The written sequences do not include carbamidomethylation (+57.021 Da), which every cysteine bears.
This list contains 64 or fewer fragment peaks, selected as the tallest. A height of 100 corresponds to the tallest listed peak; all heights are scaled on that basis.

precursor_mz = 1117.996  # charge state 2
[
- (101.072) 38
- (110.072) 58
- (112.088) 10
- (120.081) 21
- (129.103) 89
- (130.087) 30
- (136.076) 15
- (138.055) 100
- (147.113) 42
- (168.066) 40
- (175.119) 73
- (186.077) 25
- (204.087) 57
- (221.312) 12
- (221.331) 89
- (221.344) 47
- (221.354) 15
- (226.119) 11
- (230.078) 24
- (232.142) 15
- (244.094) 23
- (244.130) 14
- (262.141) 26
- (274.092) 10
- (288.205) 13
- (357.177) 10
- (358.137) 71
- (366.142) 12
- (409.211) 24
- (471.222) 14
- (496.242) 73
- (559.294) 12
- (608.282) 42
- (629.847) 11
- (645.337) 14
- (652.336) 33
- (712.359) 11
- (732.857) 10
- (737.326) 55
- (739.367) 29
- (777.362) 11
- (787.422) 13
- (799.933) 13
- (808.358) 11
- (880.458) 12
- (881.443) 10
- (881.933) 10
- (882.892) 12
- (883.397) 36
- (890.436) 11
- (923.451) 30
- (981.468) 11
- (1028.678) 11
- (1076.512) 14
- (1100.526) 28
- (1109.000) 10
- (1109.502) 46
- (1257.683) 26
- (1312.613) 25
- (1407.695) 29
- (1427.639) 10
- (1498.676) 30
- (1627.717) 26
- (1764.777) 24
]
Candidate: DNQIHEADTTENQSGVSFDK, probability 99%
Modified residues: none
Elemental formula: C91H139N27O39
Cleavages seen: 14 of 19
From protein: Sodium/potassium-transporting ATPase subunit alpha-1 (ATP1A1, P05023)
Location: 394-413
Observed mass: 2233.977 Da
Stretches of unproven order: D1-N2, T9-E11, N12-Q13, G15-V16
Fragment ions: 147.113 y1 | 262.141 y2 | 409.211 y3 | 496.242 y4 | 652.336 y6 | 739.367 y7 | 981.468 y9 | 1312.613 y12 | 1427.639 y13 | 1498.676 y14 | 1627.717 y15 | 1764.777 y16 | 882.892 y16^2+ | 230.078 b2 | 358.137 b3 | 471.222 b4 | 608.282 b5 | 737.326 b6 | 808.358 b7 | 129.103 y1-H2O | 130.087 y1-NH3 | 244.130 y2-H2O | 1109.000 p-H2O^2+ | 244.094 int EN | 101.072 imm Q | 110.072 imm H | 120.081 imm F

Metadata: The sample material stems from Homo sapiens. Fragmentation was done with HCD.